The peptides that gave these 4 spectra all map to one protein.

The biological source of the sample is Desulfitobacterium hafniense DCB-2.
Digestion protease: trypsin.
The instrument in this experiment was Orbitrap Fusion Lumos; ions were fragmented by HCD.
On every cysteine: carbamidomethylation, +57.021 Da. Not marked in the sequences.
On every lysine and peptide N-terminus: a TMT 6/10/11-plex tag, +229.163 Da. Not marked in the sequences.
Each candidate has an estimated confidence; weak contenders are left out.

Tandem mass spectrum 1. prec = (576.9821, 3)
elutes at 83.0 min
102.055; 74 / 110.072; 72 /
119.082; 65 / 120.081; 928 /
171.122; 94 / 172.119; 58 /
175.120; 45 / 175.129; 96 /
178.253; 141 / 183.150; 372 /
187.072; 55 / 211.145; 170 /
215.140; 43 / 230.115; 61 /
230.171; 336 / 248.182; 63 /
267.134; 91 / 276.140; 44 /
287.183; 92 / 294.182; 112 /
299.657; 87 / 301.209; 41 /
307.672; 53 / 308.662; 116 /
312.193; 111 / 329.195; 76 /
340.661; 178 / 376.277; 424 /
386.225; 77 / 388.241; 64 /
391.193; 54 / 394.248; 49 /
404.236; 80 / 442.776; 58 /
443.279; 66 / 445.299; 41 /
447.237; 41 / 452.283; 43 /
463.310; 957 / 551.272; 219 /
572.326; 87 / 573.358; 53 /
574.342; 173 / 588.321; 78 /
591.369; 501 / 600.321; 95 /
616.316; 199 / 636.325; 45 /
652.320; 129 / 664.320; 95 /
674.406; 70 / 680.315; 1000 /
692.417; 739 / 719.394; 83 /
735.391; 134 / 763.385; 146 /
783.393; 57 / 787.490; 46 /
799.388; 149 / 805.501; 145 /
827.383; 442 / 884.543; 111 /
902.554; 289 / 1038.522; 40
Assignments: 376.28 [y1+ +K], 463.31 [y2+ +S], 591.37 [y3+ +Q], 692.42 [y4+ +T], 805.50 [y5+ +L], 902.55 [y6+ +P], 301.21 [b1+ +A], 388.24 [b2+ +S], 551.27 [b3+ +M(diox)], 680.32 [b4+ +E], 827.38 [b5+ +F], 445.30 [y2-H2O+], 573.36 [y3-H2O+], 574.34 [y3-NH3+], 287.18 [y3-H2O++], 674.41 [y4-H2O+], 787.49 [y5-H2O+], 394.25 [y5-H2O++], 884.54 [y6-H2O+], 442.78 [y6-H2O++], 652.32 [a4+], 799.39 [a5+], 183.15 [internal PL-CO], 211.15 [internal PL], 215.14 [internal LT], 230.12 [internal TQ], 294.18 [internal PLT-H2O], 312.19 [internal PLT], 102.06 [imm E], 120.08 [imm F], 230.17 [tag ion], 443.28 [y6-H2O++ 13C]
Assignment: ASM(diox)EFPLTQSK
P(correct): 90%

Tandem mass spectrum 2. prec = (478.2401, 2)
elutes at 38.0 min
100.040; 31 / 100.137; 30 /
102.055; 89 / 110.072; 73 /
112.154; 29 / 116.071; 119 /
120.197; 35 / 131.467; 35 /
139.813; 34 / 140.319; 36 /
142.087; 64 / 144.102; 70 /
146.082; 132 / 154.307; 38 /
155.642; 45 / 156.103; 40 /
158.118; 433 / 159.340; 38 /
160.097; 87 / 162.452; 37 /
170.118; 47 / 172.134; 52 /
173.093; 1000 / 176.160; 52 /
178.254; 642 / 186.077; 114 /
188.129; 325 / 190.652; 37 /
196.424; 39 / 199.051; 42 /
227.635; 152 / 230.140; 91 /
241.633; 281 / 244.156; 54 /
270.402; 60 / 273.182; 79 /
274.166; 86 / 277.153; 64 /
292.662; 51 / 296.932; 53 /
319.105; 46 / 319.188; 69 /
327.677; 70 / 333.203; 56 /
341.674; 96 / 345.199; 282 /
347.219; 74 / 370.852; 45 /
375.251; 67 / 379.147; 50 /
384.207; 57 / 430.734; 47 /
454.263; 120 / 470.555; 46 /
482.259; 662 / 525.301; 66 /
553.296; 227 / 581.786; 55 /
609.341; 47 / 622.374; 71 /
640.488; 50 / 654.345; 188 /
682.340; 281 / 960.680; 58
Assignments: 173.09 [y2+ +PG], 345.20 [b1+ +D], 482.26 [b2+ +H], 553.30 [b3+ +A], 682.34 [b4+ +E], 341.67 [b4++], 454.26 [a2+], 525.30 [a3+], 654.35 [a4+], 102.06 [imm E], 110.07 [imm H]
Assignment: DHAETPG
P(correct): 90%

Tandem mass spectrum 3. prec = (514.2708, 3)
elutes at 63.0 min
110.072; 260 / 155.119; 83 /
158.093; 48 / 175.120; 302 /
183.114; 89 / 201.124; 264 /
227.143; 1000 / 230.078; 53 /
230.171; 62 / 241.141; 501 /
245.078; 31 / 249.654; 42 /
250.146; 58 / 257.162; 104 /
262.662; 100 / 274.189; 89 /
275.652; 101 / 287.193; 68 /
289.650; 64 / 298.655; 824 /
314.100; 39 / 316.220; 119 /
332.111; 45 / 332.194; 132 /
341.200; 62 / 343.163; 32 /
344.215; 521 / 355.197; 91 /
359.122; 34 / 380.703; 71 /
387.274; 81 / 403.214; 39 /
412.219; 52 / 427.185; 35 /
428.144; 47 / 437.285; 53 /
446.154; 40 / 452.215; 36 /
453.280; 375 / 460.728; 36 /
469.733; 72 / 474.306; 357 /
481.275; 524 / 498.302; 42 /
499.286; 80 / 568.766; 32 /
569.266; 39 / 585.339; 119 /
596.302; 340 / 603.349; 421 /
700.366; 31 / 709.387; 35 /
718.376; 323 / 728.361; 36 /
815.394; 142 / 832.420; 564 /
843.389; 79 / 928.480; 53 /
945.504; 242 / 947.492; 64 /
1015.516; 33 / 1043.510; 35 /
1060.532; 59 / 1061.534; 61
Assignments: 175.12 [y1+ +R], 274.19 [y2+ +V], 387.27 [y3+ +L], 474.31 [y4+ +S], 603.35 [y5+ +E], 718.38 [y6+ +D], 832.42 [y7+ +N], 945.50 [y8+ +L], 1060.53 [y9+ +N(deam)], 287.19 [b1+ +G], 344.22 [b2+ +G], 481.28 [b3+ +H], 241.14 [b3++], 596.30 [b4+ +N(deam)], 298.66 [b4++], 709.39 [b5+ +L], 355.20 [b5++], 412.22 [b6++ +N], 469.73 [b7++ +D], 158.09 [y1-NH3+], 257.16 [y2-NH3+], 585.34 [y5-H2O+], 700.37 [y6-H2O+], 815.39 [y7-NH3+], 928.48 [y8-NH3+], 1043.51 [y9-NH3+], 289.65 [b4-H2O++], 403.21 [b6-H2O++], 460.73 [b7-H2O++], 568.77 [b9-H2O++], 316.22 [a2+], 453.28 [a3+], 183.11 [internal SL-H2O], 201.12 [internal SL], 230.08 [internal ND], 245.08 [internal DE], 314.10 [internal DES-H2O], 332.11 [internal DES], 343.16 [internal N(deam)LN], 359.12 [internal NDE], 446.15 [internal NDES], 110.07 [imm H], 230.17 [tag ion], 569.27 [b9-H2O++ 13C], 1061.53 [y9+ 13C]
Assignment: GGHN(deam)LNDESLVR
P(correct): 99%

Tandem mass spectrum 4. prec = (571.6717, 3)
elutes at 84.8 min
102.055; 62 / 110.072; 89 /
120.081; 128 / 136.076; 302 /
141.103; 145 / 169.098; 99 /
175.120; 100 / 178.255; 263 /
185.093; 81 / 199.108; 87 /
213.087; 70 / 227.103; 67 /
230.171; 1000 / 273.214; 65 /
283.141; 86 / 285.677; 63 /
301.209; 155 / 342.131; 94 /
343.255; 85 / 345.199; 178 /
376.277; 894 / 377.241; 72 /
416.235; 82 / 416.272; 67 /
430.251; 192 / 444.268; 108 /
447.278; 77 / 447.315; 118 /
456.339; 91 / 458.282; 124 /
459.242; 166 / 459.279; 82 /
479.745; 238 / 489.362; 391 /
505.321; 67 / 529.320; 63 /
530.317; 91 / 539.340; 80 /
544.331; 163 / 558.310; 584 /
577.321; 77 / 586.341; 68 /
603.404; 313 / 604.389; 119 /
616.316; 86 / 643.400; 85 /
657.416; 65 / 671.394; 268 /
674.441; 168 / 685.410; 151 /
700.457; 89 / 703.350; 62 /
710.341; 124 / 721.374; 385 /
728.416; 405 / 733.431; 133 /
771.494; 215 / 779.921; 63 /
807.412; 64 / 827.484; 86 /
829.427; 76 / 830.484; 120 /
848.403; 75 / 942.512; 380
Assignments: 376.28 [y1+ +K], 489.36 [y2+ +L], 603.40 [y3+ +N], 674.44 [y4+ +A], 771.49 [y5+ +P], 301.21 [b1+ +A], 430.25 [b2+ +E], 558.31 [b3+ +Q], 671.39 [b4+ +I], 728.42 [b5+ +G], 827.48 [b6+ +V], 942.51 [b7+ +D], 657.42 [y4-NH3+], 273.21 [a1+], 530.32 [a3+], 643.40 [a4+], 141.10 [internal PA-CO], 169.10 [internal PA], 185.09 [internal DP-CO], 213.09 [internal DP], 283.14 [internal PAN], 102.06 [imm E], 230.17 [tag ion]
Assignment: AEQIGVDPANLK
P(correct): 99%

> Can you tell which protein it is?
Urocanate reductase (Dhaf_4309, B8FUP4).

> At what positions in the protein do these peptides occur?
GGHNLNDESLVR (116-127), AEQIGVDPANLK (367-378), ASMEFPLTQSK (399-409), DHAETPG (546-552).

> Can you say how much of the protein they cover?
Sequence coverage: 42/598 residues, 7%.